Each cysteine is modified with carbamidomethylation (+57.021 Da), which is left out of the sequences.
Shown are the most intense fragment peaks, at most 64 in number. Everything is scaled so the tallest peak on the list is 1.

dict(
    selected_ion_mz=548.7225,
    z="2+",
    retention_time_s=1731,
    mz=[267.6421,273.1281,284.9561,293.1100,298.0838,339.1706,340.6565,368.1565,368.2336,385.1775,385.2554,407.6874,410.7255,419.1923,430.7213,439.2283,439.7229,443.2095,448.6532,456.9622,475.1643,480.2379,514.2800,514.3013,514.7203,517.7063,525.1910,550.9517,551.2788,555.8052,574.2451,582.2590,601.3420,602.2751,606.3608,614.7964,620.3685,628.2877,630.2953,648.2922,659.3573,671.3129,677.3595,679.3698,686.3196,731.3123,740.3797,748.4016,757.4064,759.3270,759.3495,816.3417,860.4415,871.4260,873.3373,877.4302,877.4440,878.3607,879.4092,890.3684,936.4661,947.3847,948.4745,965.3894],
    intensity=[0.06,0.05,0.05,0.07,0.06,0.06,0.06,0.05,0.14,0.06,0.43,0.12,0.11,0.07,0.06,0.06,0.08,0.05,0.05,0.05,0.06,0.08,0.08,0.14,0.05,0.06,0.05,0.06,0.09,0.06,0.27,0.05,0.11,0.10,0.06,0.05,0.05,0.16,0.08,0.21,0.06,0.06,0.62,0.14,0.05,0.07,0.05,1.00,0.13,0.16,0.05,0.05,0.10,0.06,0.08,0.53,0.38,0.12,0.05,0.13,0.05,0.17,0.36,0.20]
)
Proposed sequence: MSAFHGQMGM, probability 0.90
Chemical formula: C45H69N13O13S3
Calculated monoisotopic mass: 1095.4300 Da
Precursor error: +0.4 ppm
Cleavages seen: 6 of 9
Protein's organism: Caulobacter vibrioides
Measured neutral mass: 1095.430 Da
Residues the ladder does not order: A3-H5, G6-Q7
Explained peaks:
574.25,b5
965.39,y9
947.38,b9
759.33,b7
890.37,b8
878.36,y8
873.34,b8-NH3

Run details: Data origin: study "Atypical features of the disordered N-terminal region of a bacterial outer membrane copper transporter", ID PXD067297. The sample was taken from Caulobacter vibrioides NA1000. Sample conditions: strain: NA1000; medium: PYE. Enzymatic digestion was performed using trypsin. Data acquired on timsTOF Pro.